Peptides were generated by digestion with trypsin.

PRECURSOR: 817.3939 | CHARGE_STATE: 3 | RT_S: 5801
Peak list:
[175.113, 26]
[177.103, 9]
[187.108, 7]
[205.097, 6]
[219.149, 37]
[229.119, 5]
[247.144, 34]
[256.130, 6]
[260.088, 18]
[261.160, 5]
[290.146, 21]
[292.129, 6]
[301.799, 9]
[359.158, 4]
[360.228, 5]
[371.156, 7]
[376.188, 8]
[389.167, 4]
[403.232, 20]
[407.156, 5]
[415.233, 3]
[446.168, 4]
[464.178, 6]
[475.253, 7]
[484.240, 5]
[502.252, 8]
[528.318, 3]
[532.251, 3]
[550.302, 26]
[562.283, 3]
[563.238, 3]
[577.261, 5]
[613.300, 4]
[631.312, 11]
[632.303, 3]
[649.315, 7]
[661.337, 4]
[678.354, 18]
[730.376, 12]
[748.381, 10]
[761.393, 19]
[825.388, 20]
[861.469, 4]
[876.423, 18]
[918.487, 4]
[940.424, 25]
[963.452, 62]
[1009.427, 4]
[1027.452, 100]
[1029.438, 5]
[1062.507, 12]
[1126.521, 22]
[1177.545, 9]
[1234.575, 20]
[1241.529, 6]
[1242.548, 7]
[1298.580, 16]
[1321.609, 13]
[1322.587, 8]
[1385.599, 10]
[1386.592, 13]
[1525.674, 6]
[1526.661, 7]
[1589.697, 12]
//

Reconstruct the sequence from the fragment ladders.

A precursor at m/z 817.3939 with charge 3+ means a neutral mass of 2449.160 Da.

Series: y; read from: C-terminus; start: water plus a proton (19.018):
y2 290.146: +271.128 = perhaps D + R (order unknown)
y3 403.232: +113.086 = L/I
y4 550.302: +147.070 = F
y5 678.354: +128.052 = Q
y6 825.388: +147.034 = M(+15.99)
y7 940.424: +115.036 = D
y8 1027.452: +87.028 = S
y9 1126.521: +99.069 = V
y10 1241.529: +115.008 = D
y12 1385.599: +144.070 = perhaps G + S (order unknown)
y14 1589.697: +204.098 = perhaps F + G (order unknown)
From the final y ion to the whole peptide (MH+): 860.47 = a gap of unknown composition

b ions read from the N-terminal end; the starting point is a proton (1.007):
b2 247.144: +246.137 = perhaps F + V (order unknown)
b3 360.228: +113.084 = L/I
b4 475.253: +115.025 = D
b5 562.283: +87.030 = S
b6 649.315: +87.032 = S
b7 748.381: +99.066 = V
b8 861.469: +113.088 = L/I
b9 918.487: +57.018 = G

Joining the ladders at b 918.487 and y 1385.599: 147.09 = F

Putting the steps together: (246.137 Da)LDSSVLGF(144.070 Da)DVSDM[Oxidation]QFL(271.128 Da). This is not a full sequence. Leu and Ile weigh the same, so both are written L.

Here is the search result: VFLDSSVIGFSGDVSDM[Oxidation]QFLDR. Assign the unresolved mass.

246.137: VF, 246.137 by calculation
144.070: SG, 144.053 by calculation
271.128: DR, 271.128 by calculation
The peptide's calculated mass is 2449.147 Da.

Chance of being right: 99%
Fragment assignments:
177.103: internal-GF-CO
187.108: internal-SV
205.097: internal-GF
219.149: a2
229.119: internal-LD
247.144: b2
260.088: internal-SGD
261.160: internal-FL
290.146: y2
292.129: internal-GFS
359.158: internal-SGDV
360.228: b3
376.188: internal-FLD
389.167: internal-DSSV
403.232: y3
407.156: internal-FSGD
475.253: b4
550.302: y4
562.283: b5
631.312: b6-H2O
649.315: b6
661.337: y5-NH3
678.354: y5
730.376: b7-H2O
748.381: b7
761.393: y6-CH4SO
825.388: y6
861.469: b8
876.423: y7-CH4SO
918.487: b9
940.424: y7
963.452: y8-CH4SO
1009.427: y8-H2O
1027.452: y8
1126.521: y9
1177.545: y10-CH4SO
1234.575: y11-CH4SO
1241.529: y10
1298.580: y11
1321.609: y12-CH4SO
1385.599: y12
1386.592: y12 iso1
1589.697: y14